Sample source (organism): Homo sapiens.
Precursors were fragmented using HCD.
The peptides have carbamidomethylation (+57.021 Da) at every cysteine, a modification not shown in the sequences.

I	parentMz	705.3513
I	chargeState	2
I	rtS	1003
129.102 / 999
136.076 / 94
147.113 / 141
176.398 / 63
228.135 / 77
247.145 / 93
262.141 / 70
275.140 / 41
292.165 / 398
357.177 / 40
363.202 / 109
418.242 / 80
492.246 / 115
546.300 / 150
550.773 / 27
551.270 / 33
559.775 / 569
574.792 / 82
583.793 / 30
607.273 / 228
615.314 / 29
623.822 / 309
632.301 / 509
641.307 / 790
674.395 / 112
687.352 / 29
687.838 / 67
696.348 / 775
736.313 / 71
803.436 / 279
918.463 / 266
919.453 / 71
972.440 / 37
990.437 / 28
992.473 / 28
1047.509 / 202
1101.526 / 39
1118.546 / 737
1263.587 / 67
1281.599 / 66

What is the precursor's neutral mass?
The neutral mass is 1408.688 Da, from (m/z − 1.00728) × 2.

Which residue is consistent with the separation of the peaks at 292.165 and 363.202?
The two peaks differ by 71.037; this matches alanine (A), residue mass 71.037.

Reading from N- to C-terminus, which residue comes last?
It is lysine (K).

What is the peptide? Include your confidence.
YKAEDEKQRDK
Estimated probability: 90%

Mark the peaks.
129.102 y1-H2O, 136.076 Imm-Y, 147.113 y1, 262.141 y2, 275.140 b2-NH3, 292.165 b2, 363.202 b3, 418.242 y3, 492.246 b4, 546.300 y4, 550.773 y9-H2O^2, 551.270 y9-H2O^2 isotope, 559.775 y9^2, 574.792 b9^2, 607.273 b5, 615.314 y10-NH3^2, 623.822 y10^2, 632.301 b10^2, 674.395 y5, 696.348 parent-H2O^2, 736.313 b6, 803.436 y6, 918.463 y7, 992.473 b8, 1047.509 y8, 1101.526 y9-NH3, 1118.546 y9, 1263.587 b10

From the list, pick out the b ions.
b2, b3, b4, b5, b6, b8, b9 and b10.

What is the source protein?
Heat shock cognate 71 kDa protein (HSPA8, P11142), residues 525 to 535.